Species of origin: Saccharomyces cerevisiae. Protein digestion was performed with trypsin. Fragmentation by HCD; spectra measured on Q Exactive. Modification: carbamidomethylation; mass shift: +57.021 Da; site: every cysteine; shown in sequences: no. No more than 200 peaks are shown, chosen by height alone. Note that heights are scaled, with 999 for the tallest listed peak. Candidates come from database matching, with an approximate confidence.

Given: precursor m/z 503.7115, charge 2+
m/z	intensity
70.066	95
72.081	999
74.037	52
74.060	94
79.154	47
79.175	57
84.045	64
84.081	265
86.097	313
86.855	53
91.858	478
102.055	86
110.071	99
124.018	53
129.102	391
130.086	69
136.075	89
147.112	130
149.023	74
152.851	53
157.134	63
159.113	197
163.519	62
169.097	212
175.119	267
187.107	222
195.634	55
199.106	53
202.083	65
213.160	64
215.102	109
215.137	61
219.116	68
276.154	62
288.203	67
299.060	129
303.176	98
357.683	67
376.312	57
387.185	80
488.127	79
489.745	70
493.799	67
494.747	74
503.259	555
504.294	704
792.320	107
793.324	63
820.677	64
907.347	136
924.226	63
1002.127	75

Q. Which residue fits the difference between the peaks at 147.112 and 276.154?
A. For a gap of 129.042, the match is glutamate (E), with residue mass 129.043.

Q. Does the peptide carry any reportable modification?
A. No, there is none to report.

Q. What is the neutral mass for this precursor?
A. Neutral mass = 2 × (m/z − 1.00728) = 1005.408 Da.

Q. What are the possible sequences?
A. VDEEEEEK
Assignment confidence: 95%

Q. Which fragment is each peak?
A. immonium V (72.081) | immonium E-H2O (84.045) | immonium K-NH3 (84.081) | immonium E (102.055) | y1-H2O (129.102) | y1-NH3 (130.086) | y1 (147.112) | a2 (187.107) | b2 (215.102) | y2 (276.154) | y3-H2O (387.185) | y6 (792.320) | y6 isotope (793.324) | y7 (907.347)

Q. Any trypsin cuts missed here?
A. None.

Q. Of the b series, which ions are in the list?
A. b2.

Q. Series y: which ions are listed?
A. y1, y2, y6 and y7.